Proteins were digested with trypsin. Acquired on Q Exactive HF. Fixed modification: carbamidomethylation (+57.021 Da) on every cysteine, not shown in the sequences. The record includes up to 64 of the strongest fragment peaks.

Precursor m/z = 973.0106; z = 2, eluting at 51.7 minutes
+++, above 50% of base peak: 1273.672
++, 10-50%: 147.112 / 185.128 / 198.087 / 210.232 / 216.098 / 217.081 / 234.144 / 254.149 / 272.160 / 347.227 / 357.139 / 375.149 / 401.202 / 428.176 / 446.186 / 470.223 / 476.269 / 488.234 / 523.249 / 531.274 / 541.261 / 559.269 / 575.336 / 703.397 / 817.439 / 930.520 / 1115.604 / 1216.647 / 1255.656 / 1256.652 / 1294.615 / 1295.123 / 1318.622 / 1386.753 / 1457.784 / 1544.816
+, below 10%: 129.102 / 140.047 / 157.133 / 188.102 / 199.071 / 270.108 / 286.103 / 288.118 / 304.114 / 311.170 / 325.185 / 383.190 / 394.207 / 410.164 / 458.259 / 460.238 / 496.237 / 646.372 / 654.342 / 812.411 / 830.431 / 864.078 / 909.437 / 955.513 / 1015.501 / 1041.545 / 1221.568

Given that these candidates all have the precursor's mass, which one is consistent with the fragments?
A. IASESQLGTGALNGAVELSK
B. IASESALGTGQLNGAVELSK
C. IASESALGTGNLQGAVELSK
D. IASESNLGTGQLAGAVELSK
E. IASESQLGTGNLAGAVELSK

Option B, IASESALGTGQLNGAVELSK.

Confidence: 90%
Annotated peaks:
y1-H2O 129.102
y1 147.112
a2 157.133
b2 185.128
int(GTG-H2O) 198.087
int(SE-H2O) 199.071
int(GTG) 216.098
int(SE) 217.081
y2 234.144
b3-H2O 254.149
int(ASE-H2O) 270.108
b3 272.160
int(SES-H2O) 286.103
int(ASE) 288.118
int(SES) 304.114
y3 347.227
int(ASES) 375.149
b4-H2O 383.190
b4 401.202
y4-H2O 458.259
a5 460.238
b5-H2O 470.223
y4 476.269
b5 488.234
a6 531.274
b6-H2O 541.261
b6 559.269
y5 575.336
y6 646.372
b7-H2O 654.342
y7 703.397
b9-H2O 812.411
y8 817.439
y9 930.520
b11 1015.501
y10-NH3 1041.545
y11 1115.604
y12 1216.647
y13-H2O 1255.656
y13-NH3 1256.652
y13 1273.672
y14 1386.753
y15 1457.784
y16 1544.816